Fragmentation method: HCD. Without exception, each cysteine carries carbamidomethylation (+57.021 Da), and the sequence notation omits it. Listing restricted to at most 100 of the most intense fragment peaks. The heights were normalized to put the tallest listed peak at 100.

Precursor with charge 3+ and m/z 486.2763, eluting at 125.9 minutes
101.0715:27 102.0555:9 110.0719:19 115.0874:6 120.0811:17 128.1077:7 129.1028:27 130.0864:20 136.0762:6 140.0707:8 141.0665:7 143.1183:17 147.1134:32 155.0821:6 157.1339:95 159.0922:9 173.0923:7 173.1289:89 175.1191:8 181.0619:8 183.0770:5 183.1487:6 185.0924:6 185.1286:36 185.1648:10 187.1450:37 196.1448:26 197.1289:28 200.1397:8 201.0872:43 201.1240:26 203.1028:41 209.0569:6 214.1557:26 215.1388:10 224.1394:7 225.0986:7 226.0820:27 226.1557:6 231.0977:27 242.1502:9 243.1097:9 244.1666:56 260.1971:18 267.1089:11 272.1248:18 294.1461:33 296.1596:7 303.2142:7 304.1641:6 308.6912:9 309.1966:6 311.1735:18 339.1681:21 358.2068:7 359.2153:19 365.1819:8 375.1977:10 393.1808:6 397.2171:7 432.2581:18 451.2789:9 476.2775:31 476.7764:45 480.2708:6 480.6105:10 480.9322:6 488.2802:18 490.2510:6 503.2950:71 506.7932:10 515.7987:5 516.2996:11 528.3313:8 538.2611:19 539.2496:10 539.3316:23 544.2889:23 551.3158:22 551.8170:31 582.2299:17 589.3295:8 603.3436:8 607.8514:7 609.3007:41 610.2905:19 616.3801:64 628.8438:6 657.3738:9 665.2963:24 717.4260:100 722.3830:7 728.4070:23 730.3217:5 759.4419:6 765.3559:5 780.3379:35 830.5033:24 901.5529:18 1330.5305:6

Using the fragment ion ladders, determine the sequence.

Precursor m/z 486.2763, charge 3+, neutral mass 1455.807 Da.

y series, read from the C-terminus, beginning at water plus a proton (19.018):
y1 147.1134: +128.0956 = K
y2 303.2142: +156.1008 = R
y3 432.2581: +129.0439 = E
y4 503.2950: +71.0369 = A
y5 616.3801: +113.0851 = L/I
y6 717.4260: +101.0459 = T
y7 830.5033: +113.0773 = L/I
y8 901.5529: +71.0496 = A
Last y ion to MH+: 555.26 = unidentified residues

These steps get as far as [555.26 Da]ALTLAERK, leaving the gaps open. Mass does not tell L from I, so L stands for either.

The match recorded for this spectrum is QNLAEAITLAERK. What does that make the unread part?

Gap 555.26 -> QNLAE (555.265)
The peptide's calculated mass is 1455.805 Da.

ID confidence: confident
Assignments:
ion	m/z
y(1)	147.1134
y(2)	303.2142
y(3)	432.2581
y(4)	503.2950
y(5)	616.3801
y(5)^2	308.6912
y(6)	717.4260
y(6)^2	359.2153
y(7)	830.5033
y(8)	901.5529
y(8)^2	451.2789
y(9)^2	515.7987
y(10)^2	551.3158
y(11)^2	607.8514
b(2)	243.1097
y(1)-H2O	129.1028
y(1)-NH3	130.0864
y(9)-H2O^2	506.7932
b(2)-H2O	225.0986
b(2)-NH3	226.0820
b(3)-NH3	339.1681
b(5)-H2O	538.2611
b(5)-NH3	539.2496
b(6)-H2O	609.3007
b(6)-NH3	610.2905
b(7)-H2O	722.3830
a(1)	101.0715
precursor-H2O^3	480.2708
internal-AEA	272.1248
E immonium	102.0555